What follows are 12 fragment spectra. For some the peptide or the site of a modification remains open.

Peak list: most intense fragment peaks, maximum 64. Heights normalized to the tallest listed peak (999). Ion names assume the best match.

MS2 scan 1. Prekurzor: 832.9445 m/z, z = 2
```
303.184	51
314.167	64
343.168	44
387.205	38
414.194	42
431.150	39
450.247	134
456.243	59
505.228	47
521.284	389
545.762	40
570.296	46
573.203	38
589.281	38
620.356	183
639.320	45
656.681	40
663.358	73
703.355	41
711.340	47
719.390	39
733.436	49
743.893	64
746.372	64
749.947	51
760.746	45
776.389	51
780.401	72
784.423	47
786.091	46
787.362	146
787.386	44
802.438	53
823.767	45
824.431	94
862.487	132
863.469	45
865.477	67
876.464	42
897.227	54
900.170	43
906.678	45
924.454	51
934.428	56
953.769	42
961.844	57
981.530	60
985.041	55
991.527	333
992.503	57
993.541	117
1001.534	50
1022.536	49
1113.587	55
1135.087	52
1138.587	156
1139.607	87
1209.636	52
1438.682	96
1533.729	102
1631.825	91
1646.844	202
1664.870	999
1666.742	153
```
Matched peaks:
y2 +QR: 303.184
y3 +F: 450.247
y4 +A: 521.284
y5 +V: 620.356
y6 +L: 733.436
y7 +E: 862.487
y8 +E: 991.527
y9 +F: 1138.587
y10 +A: 1209.636
y12 +NN(+0.98): 1438.682
y13++ +L: 776.389
b4: 456.243
y12-NH3++: 711.340
parent-NH3++: 824.431
parent: 1664.870
First choice: LLNN(+0.98)AFEELVAFQR
Confidence: 50%
Alternative assignments: LLN(+0.98)NAFEELVAFQR (prob. 40%)
Positional isomers that this scan does not fully resolve.

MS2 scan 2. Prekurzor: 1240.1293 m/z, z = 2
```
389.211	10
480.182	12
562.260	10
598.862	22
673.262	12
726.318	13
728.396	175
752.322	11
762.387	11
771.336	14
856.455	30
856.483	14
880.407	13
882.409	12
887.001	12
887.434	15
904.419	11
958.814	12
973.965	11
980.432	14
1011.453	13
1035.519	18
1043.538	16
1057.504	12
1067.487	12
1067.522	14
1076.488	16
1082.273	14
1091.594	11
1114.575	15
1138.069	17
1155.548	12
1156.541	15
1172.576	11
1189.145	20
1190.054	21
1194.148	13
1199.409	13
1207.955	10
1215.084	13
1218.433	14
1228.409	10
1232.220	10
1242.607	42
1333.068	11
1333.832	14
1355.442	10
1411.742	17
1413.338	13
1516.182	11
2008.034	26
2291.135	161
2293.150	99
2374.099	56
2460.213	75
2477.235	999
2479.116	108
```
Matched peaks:
y3 +NQK: 389.211
y6 +PLE: 728.396
y7 +Q: 856.455
y18: 2008.034
y21 +PAD: 2291.135
b11: 1067.487
b8-H2O: 752.322
parent: 2477.235
First choice: SVPADEGNSPLSPLAWQPLENQK isolated at M+2
Confidence: 90%
Bond coverage: 6 of 22

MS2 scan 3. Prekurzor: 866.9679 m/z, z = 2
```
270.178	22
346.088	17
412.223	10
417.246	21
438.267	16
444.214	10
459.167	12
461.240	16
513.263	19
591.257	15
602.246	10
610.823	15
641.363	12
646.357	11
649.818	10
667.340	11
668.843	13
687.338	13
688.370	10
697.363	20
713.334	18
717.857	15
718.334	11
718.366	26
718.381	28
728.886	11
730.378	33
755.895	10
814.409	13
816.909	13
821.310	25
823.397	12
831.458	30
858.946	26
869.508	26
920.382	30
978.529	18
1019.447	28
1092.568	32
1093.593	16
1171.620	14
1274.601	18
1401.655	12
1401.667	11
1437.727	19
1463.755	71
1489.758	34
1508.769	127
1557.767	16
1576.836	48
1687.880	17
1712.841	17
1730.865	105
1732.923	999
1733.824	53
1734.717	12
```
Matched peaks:
y3 +ELR: 417.246
y6 +TAE: 718.366
y7 +I: 831.458
y8 +F: 978.529
y9 +N: 1092.568
y13: 1463.755
y14 +L: 1576.836
b2 +(+57.02)-VL: 270.178
b5 +AGD: 513.263
b6 +K: 641.363
parent: 1732.923
First choice: (+57.02)-VLAGDKNFITAEELR
Confidence: 40%
Alternative assignments: anything else (prob. 60%)

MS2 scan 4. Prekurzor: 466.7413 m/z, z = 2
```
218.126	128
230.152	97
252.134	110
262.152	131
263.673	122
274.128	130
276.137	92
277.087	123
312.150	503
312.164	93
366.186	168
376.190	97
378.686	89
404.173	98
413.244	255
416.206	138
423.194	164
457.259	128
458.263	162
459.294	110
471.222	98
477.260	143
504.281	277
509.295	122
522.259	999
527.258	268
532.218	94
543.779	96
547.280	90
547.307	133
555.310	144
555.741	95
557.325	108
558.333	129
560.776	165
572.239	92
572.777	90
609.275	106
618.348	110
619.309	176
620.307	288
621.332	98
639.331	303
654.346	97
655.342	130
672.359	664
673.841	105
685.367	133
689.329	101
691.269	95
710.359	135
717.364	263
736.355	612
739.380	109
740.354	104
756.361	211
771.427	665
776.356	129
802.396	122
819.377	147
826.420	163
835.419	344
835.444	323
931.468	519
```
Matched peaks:
y3 +EM(+15.99)K: 423.194
y4 +V: 522.259
y5 +V: 621.332
y6 +D: 736.355
y7 +V: 835.419
b3 +PVD: 312.150
b6 +VVE: 639.331
y2-CH4SO: 230.152
y2-H2O: 276.137
y4-CH4SO: 458.263
y5-CH4SO: 557.325
y6-CH4SO: 672.359
y7-CH4SO: 771.427
First choice: PVDVVEM(+15.99)K
Confidence: 99%
Precursor mass error: -0.5 ppm | Bond coverage: 6 of 7

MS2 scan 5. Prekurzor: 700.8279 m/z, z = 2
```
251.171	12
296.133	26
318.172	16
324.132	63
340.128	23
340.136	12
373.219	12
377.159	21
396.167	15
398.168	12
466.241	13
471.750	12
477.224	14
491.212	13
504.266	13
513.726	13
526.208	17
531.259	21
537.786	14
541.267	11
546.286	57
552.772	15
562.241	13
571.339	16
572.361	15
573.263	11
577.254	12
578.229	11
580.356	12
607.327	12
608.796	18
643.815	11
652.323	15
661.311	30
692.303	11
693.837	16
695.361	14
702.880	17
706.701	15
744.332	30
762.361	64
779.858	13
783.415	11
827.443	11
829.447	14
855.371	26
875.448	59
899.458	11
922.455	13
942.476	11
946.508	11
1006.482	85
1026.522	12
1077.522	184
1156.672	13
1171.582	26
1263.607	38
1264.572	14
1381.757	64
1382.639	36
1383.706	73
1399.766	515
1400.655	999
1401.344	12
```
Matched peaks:
y4: 546.286
y5 +D: 661.311
y6 +T: 762.361
y7 +I: 875.448
y8 +M: 1006.482
y9 +A: 1077.522
y10 +E(+57.02): 1263.607
b2 +HE(+57.02): 324.132
b4 +AM: 526.208
b7 +ITD: 855.371
b3-H2O: 377.159
a2: 296.133
parent-NH3++: 692.303
parent: 1400.655
First choice: HE(+57.02)AMITDLEER
Confidence: 45%
Alternative assignments: H(+57.02)EAMITDLEER (prob. 15%); (+57.02)-HEAMITDLEER (prob. 15%); anything else (prob. 25%)
Positional isomers that this scan does not fully resolve.

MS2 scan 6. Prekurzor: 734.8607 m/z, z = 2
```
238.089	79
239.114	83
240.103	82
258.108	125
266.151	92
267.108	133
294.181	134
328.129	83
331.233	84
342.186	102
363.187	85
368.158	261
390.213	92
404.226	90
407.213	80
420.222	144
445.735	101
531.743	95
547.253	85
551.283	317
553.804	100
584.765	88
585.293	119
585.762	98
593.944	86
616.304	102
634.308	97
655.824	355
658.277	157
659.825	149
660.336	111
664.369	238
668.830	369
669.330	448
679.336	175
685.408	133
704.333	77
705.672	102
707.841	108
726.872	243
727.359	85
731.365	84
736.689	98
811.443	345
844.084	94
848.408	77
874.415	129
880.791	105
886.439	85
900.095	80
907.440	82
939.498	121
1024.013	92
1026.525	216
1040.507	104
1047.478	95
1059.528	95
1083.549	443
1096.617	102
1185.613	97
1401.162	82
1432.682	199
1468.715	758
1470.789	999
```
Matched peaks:
y2 +FK: 294.181
y4 +EQ: 551.283
y5 +L: 664.369
y6 +F: 811.443
y7 +Q: 939.498
y8 +S: 1026.525
y9 +G: 1083.549
b8: 658.277
b11 +FLE: 1047.478
y12-H2O++: 668.830
y12-NH3++: 669.330
b4-H2O: 267.108
b5-H2O: 368.158
parent: 1468.715
First choice: GGST(-18.01)TGSQFLEQFK
Confidence: 50%
Alternative assignments: GGS(-18.01)TTGSQFLEQFK (prob. 35%); anything else (prob. 15%)
Positional isomers that this scan does not fully resolve.

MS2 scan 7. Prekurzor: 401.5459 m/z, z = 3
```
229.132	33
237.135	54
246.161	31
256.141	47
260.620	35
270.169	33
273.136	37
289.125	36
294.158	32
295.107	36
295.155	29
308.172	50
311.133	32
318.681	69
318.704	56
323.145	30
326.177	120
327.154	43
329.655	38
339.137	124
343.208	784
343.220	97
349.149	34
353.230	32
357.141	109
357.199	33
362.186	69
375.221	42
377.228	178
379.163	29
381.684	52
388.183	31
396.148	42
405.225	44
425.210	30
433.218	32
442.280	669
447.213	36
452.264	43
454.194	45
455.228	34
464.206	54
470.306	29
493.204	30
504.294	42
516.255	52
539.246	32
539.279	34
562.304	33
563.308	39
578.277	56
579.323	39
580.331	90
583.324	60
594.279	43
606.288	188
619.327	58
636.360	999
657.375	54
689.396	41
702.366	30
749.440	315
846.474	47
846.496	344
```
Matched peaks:
y3 +PAR: 343.208
y4 +V: 442.280
y6 +GH: 636.360
y6++: 318.681
y7 +L: 749.440
y7++: 375.221
y8 +P: 846.496
b4: 357.141
b5 +P: 454.194
y2-NH3: 229.132
y3-NH3: 326.177
y5-NH3: 562.304
y6-NH3: 619.327
b4-H2O: 339.137
b7-H2O: 606.288
internal HV: 237.135
internal GHV: 294.158
internal LGH: 308.172
internal PLGH: 405.225
internal PLGHV: 504.294
First choice: ST(-18.01)GEPLGHVPAR
Confidence: 15%
Alternative assignments: S(-18.01)TGEPLGHVPAR (prob. 10%); STGE(-18.01)PLGHVPAR (prob. 10%); anything else (prob. 65%)
Positional isomers that this scan does not fully resolve.

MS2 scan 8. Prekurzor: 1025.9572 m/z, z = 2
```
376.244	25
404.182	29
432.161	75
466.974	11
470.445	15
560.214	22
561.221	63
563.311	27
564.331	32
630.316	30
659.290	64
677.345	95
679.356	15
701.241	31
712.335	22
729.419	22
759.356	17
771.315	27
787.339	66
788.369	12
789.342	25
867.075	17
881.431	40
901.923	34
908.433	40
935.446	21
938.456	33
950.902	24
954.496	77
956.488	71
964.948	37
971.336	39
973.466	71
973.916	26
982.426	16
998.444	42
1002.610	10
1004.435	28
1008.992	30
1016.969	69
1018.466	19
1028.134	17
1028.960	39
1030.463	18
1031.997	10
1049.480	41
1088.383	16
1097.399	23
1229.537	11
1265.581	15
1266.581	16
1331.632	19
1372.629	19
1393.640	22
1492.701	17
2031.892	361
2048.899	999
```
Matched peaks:
y5: 563.311
y6 +N: 677.345
y9 +DQE: 1049.480
b3 +C(+57.02)E(+14.02)Q: 432.161
b4 +Q: 560.214
b5 +V: 659.290
b6 +Q: 787.339
y7-H2O: 788.369
First choice: C(+57.02)E(+14.02)QQVQSQDQENTSDLK
Confidence: 35%
Alternative assignments: anything else (prob. 65%)

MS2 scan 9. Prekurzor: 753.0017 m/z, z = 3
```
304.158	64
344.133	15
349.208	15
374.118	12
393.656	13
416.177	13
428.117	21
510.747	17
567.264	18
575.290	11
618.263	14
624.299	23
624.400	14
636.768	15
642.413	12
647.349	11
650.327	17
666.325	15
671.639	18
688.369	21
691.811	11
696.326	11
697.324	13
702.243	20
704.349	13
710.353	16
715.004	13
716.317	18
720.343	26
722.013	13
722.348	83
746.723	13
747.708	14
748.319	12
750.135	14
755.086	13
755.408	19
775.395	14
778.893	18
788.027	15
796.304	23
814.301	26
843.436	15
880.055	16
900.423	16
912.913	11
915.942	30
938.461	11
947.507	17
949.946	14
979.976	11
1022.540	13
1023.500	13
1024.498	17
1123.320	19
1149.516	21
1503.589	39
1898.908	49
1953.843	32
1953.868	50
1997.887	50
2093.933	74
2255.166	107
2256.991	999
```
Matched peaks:
y2 +ER: 304.158
y6: 775.395
y10++: 624.299
y12++ +PV: 722.348
y13++ +I: 778.893
y18: 2093.933
b3 +YPS(+79.97): 428.117
b7: 814.301
b17: 1953.843
y17-H3PO4: 1898.908
y17-H3PO4++: 949.946
b7-H3PO4: 716.317
b7-H2O: 796.304
parent-H3PO4+++: 720.343
parent: 2256.991
internal EDE: 374.118
First choice: YPS(+79.97)GSEIPVVEDEEKVDER
Confidence: 60%
Alternative assignments: YPSGS(+79.97)EIPVVEDEEKVDER (prob. 30%)
Positional isomers that this scan does not fully resolve.

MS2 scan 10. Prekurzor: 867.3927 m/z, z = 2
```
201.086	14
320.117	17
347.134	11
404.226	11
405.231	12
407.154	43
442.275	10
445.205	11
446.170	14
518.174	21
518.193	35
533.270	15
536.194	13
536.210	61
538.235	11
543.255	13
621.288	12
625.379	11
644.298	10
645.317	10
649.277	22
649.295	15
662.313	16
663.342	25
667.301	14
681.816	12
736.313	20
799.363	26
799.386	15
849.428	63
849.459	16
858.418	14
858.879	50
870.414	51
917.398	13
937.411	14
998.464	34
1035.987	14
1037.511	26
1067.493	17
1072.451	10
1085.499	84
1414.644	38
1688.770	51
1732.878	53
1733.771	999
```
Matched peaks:
y3 +TQR: 404.226
y4 +E: 533.270
y5 +E: 662.313
y6 +H: 799.363
y7 +A: 870.414
y8 +Q: 998.464
y9 +S: 1085.499
y9++: 543.255
y12 +SEL: 1414.644
b3 +(+57.02)-FDS: 407.154
b4 +E: 536.194
b5 +L: 649.277
b6 +S: 736.313
b9 +QAH: 1072.451
y5-H2O: 644.298
y9-H2O: 1067.493
b4-H2O: 518.193
b8-H2O: 917.398
a5: 621.288
parent-NH3++: 858.879
parent: 1733.771
First choice: (+57.02)-FDSELSQAHEETQR
Confidence: 70%
Alternative assignments: anything else (prob. 30%)

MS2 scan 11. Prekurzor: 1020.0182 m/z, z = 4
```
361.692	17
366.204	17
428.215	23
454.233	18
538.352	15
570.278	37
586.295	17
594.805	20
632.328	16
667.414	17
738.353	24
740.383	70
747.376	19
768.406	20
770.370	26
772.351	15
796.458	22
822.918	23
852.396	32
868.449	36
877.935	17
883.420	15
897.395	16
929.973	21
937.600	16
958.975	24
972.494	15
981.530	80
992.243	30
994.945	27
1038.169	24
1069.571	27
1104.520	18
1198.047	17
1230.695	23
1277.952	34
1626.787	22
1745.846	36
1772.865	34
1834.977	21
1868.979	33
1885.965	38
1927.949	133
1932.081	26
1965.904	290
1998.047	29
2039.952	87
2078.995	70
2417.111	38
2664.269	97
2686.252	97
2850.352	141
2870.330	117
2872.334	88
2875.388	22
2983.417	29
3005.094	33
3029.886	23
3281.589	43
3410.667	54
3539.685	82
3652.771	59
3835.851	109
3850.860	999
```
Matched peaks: none
First choice: no peptide assigned

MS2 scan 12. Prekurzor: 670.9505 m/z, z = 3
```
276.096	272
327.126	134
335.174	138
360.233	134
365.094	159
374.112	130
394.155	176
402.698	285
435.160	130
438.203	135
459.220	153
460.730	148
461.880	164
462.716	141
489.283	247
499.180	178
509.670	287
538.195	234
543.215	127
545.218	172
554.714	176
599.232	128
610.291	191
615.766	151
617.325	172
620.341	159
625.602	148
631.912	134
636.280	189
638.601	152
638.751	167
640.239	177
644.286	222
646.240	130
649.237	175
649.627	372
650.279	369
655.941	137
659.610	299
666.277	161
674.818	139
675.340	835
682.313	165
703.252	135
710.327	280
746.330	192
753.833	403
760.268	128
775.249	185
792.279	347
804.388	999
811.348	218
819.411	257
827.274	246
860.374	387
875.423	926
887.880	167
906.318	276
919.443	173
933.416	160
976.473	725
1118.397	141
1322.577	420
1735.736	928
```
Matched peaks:
y2 +K(+57.02)R: 360.233
y3 +E: 489.283
y5 +GE: 675.340
y6 +E: 804.388
y6++: 402.698
y7 +A: 875.423
y8 +T: 976.473
y10++ +NE: 610.291
y12++ +AE: 710.327
y13++ +S: 753.833
y14++ +D: 811.348
y15 +N: 1735.736
b2 +M(+15.99)Q: 276.096
b7: 792.279
b8 +N: 906.318
y11-NH3++: 666.277
b7-NH3: 775.249
b10-H2O: 1118.397
First choice: M(+15.99)QNDSAENETAEGEEK(+57.02)R
Confidence: 65%
Alternative assignments: M(+15.99)QNDSAENETAEGEE(+57.02)KR (prob. 5%); anything else (prob. 30%)
Positional isomers that this scan does not fully resolve.

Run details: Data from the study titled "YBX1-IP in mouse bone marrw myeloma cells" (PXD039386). The sample is from Mus musculus. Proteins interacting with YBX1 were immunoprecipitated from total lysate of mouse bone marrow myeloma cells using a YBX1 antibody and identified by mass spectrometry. Cell lysis, YBX1 immunoprecipitation, SDS-PAGE, in-gel reduction (DTT), alkylation (iodoacetamide) and trypsin digestion, peptide extraction with acetonitrile/formic acid; LC-MS/MS on Q Exactive HF. Digestion protease: trypsin. Peptides were fragmented with CID and the spectra were recorded on Q Exactive HF.